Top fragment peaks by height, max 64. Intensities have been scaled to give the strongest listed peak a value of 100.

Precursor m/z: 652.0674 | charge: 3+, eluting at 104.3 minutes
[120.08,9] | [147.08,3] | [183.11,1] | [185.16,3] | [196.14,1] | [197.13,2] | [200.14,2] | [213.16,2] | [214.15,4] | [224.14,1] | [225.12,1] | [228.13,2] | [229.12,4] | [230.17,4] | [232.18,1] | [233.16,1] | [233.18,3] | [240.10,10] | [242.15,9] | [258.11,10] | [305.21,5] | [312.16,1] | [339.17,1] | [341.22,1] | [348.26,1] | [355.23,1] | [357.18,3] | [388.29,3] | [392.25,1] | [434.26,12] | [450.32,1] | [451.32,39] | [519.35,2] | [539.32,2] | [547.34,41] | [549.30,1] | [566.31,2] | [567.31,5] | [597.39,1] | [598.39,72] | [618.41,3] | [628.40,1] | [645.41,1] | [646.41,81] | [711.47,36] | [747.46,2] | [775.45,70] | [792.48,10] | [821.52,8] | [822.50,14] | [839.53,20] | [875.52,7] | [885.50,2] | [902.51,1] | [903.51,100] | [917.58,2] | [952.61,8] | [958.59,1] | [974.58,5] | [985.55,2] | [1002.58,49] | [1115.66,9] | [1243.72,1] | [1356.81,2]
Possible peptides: {"(+304.21)-EIVEQVIQLFK(+304.21)": "99%"}
Modifications: a TMTpro tag on the N-terminus and a TMTpro tag on K11; Chemical formula: C79[13C]14H154N16[15N]4O24; Monoisotopic mass: 1953.1796 Da; Precursor error: +0.4 ppm; Residues whose order the peaks leave open: none
Labelled peaks: [(120.08, "imm F"), (185.16, "IV-CO internal"), (200.14, "QV-CO internal"), (213.16, "IV internal"), (214.15, "IQ-CO internal"), (228.13, "QV internal"), (229.12, "VE internal"), (240.10, "EQ-H2O internal"), (242.15, "IQ internal"), (258.11, "EQ internal"), (305.21, "cleaved tag"), (339.17, "VEQ-H2O internal"), (341.22, "QVI internal"), (355.23, "IQL internal"), (357.18, "VEQ internal"), (434.26, "b1"), (451.32, "y1"), (519.35, "a2"), (547.34, "b2"), (598.39, "y2"), (618.41, "a3"), (628.40, "b3-H2O"), (646.41, "b3"), (711.47, "y3"), (747.46, "a4"), (775.45, "b4"), (821.52, "y4-H2O"), (822.50, "y4-NH3"), (839.53, "y4"), (875.52, "a5"), (885.50, "b5-H2O"), (903.51, "b5"), (952.61, "y5"), (974.58, "a6"), (985.55, "b6-NH3"), (1002.58, "b6"), (1115.66, "b7"), (1243.72, "b8"), (1356.81, "b9")]

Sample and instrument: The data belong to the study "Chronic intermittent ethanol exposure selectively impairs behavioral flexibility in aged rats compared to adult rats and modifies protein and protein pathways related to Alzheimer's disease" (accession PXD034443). This one is from Rattus norvegicus. Experimental condition: material: hippocampus; time: aged (70 weeks old at start); tmt mix: ethanol gavage and water gavage rats; fraction: 22. The enzyme used for digestion was trypsin. Note that the instrument was Q Exactive HF.